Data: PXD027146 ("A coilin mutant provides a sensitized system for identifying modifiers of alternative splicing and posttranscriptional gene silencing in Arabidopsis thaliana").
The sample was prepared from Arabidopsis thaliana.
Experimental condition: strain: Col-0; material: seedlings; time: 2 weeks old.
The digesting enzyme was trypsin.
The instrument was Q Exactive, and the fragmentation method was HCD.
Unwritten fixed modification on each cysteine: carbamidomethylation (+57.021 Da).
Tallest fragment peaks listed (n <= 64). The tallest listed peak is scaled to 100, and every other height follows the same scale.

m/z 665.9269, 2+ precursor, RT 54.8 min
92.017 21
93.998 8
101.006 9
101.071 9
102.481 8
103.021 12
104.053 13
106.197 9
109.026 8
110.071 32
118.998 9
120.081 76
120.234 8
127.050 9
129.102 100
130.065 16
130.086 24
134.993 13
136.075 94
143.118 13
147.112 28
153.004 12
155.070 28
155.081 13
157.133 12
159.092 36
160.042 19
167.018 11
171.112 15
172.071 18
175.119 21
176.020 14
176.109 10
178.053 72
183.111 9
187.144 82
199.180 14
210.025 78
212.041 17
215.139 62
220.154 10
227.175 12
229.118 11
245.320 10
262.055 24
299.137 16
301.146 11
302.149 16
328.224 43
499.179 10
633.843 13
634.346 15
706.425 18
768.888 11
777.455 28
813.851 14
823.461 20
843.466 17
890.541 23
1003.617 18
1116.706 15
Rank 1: TILLLAGFKNIK
How sure: almost certain
Mods: none; Matched intensity: 37%; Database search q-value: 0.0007; Observed mass: 1329.839 Da; Residues whose order the peaks leave open: T1-I2, G7-I11
Peak annotations: 120.081 (imm(F)), 129.102 (y1-H2O), 130.086 (y1-NH3), 147.112 (y1), 187.144 (a2), 215.139 (b2), 328.224 (b3), 706.425 (y6), 777.455 (y7), 890.541 (y8), 1003.617 (y9), 1116.706 (y10)